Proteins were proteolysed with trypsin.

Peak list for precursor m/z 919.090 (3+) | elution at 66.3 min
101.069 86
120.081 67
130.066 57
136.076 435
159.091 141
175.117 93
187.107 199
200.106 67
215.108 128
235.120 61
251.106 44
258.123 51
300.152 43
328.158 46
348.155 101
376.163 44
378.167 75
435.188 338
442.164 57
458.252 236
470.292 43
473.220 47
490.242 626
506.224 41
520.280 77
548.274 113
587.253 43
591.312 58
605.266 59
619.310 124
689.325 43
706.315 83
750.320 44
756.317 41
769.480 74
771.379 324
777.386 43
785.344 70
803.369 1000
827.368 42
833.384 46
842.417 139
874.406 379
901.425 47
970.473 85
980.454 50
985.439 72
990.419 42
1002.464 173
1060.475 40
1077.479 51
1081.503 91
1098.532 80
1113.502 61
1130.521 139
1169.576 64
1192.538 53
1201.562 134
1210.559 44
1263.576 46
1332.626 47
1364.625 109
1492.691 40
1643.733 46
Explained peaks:
175.12	y1 +R
490.24	y3 +PW(diox)
605.27	y4 +D
706.32	y5 +T
803.37	y6 +P
874.41	y7 +A
1002.46	y8 +Q
1130.52	y9 +Q
1201.56	y10 +A
1364.63	y11 +Y
1492.69	y12 +Q
378.17	b3 +DVY
435.19	b4 +G
548.27	b5 +I
619.31	b6 +A
1263.58	b11
376.16	y2-NH3
473.22	y3-NH3
587.25	y4-H2O
985.44	y8-NH3
1113.50	y9-NH3
1060.48	b10-NH3
187.11	a2
520.28	a5
591.31	a6
258.12	internal AW
101.07	immonium Q
136.08	immonium Y
159.09	immonium W
Peptide: DVYGIAWASNWQYAQQAPTDPW(diox)R - fairly high, 90%
Share of listed intensity explained: 66% | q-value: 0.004 | Precursor neutral mass: 2754.248 Da | Order taken from the database: D1-Y3, W7-W11, P21-W22